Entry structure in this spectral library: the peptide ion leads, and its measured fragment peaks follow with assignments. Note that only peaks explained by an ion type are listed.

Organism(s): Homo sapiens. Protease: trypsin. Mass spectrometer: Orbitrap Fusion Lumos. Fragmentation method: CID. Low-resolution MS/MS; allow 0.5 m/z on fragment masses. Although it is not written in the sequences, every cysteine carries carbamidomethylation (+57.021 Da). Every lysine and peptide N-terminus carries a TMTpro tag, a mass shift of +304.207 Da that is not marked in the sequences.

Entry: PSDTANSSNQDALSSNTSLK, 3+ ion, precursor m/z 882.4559
451.4 / 65 (y1)
452.4 / 6 (y1 isotope)
520.8 / 4 (y7(2+))
564.4 / 35 (y2)
577.5 / 6 (y8(2+))
604.2 / 9 (b3)
651.4 / 40 (y3)
652.4 / 5 (y3 isotope)
653.9 / 8 (b10(2+))
702.4 / 6 (b11-H2O(2+))
705.4 / 5 (b4)
711.3 / 10 (b11(2+))
734.5 / 9 (y11(2+) or y4-H2O)
746.9 / 63 (b12(2+))
752.7 / 25 (y4)
776.4 / 15 (b5)
803.5 / 56 (b13(2+))
835.0 / 6 (y13(2+))
838.1 / 17 (b14-H2O(2+))
847.1 / 40 (b14(2+))
848.5 / 7 (y5-H2O)
866.7 / 21 (y5)
873.3 / 9 (b6-NH3)
890.5 / 13 (b6 or b15(2+))
938.4 / 6 (b16-H2O(2+))
953.6 / 20 (y6)
977.5 / 10 (b7)
989.1 / 11 (b17-H2O(2+))
998.2 / 100 (b17(2+))
1022.5 / 8 (y7-H2O)
1023.6 / 27 (y7-NH3)
1032.7 / 38 (b18-H2O(2+))
1040.6 / 37 (y7)
1064.4 / 7 (b8)
1089.3 / 87 (b19-H2O(2+))
1098.1 / 15 (b19(2+))
1153.8 / 4 (y8)
1178.8 / 6 (b9)
1306.7 / 8 (b10)
1421.6 / 5 (b11)
1492.7 / 10 (b12)
1605.8 / 16 (b13)
1607.0 / 6 (b13 isotope)
1692.9 / 5 (b14)
Match probability: 98%